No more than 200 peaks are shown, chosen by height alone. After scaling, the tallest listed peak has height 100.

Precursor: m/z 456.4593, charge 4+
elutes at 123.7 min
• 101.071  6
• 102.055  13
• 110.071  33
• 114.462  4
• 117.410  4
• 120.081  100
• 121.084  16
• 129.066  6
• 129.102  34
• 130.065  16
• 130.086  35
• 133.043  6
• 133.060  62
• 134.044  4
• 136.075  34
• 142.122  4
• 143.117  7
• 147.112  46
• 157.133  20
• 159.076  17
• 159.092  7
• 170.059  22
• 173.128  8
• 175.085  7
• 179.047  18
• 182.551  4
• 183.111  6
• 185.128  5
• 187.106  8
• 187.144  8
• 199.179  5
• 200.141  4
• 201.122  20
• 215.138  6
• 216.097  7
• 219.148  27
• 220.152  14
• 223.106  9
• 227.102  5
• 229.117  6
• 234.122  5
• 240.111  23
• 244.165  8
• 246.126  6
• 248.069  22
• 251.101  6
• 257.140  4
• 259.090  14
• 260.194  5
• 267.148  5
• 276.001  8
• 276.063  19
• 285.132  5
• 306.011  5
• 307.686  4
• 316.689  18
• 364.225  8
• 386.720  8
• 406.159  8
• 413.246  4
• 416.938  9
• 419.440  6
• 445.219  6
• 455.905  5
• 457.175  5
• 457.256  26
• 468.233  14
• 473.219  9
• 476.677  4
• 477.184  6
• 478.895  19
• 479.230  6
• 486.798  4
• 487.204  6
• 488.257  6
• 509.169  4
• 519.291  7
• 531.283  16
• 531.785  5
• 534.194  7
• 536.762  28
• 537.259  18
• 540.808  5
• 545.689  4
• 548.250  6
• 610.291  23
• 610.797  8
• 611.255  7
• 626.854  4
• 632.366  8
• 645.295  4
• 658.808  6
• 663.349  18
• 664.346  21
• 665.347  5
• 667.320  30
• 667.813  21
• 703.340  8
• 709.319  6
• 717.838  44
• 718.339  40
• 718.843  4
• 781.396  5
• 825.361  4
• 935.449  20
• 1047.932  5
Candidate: N[Deamidated]C[Carbamidomethyl]LTNFHGMDLTRDK
Match probability: 99%
Runners-up: n/a
Elemental formula: C75H119N23O26S2; Theoretical neutral mass: 1821.8138 Da; Precursor error: -3.1 ppm; Explained intensity: 49%; Taxon: Homo sapiens
Ion assignments:
y1 +K	147.11
y4 +TRD	519.29
y5 +L	632.37
y5++	316.69
y8 +GMD	935.45
y8++	468.23
y9++ +H	536.76
y10++ +F	610.29
y11++ +N	667.32
y11+++	445.22
y12++ +T	717.84
y12+++	478.90
b2 +N[Deamidated]C[Carbamidomethyl]	276.06
y1-H2O	129.10
y1-NH3	130.09
y5-H2O++	307.69
y11-NH3++	658.81
y12-NH3++	709.32
a2	248.07
internal LT-CO	187.14
internal DL-CO	201.12
internal LT	215.14
internal TN	216.10
internal DL	229.12
internal FH-CO	257.14
internal FH	285.13
imm. H	110.07
imm. F	120.08
imm. C(cam)	133.04
imm. F iso1	121.08
y12+++ iso1	479.23
y9++ iso1	537.26
y10++ iso1	610.80
y12++ iso1	718.34
y12++ iso2	718.84

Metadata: Derived from Homo sapiens. The protease used was trypsin. Fragmentation used: HCD.